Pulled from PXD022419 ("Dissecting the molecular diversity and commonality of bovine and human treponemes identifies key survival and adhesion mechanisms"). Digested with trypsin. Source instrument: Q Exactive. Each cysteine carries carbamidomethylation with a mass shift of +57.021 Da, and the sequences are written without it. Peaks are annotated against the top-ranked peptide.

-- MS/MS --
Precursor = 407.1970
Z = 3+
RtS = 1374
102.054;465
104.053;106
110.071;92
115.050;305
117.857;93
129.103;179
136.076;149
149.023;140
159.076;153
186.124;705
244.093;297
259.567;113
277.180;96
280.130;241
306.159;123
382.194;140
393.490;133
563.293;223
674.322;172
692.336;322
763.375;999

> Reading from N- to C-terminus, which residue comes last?
Lysine, K.

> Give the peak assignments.
102.054 is immonium E, 104.053 is immonium M, 115.050 is b2, 129.103 is y1-H2O, 244.093 is b3, 382.194 is y6²⁺, 563.293 is y4, 674.322 is y5-H2O, 692.336 is y5, 763.375 is y6

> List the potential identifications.
GGENVAEEMRK
Estimated confidence: 99%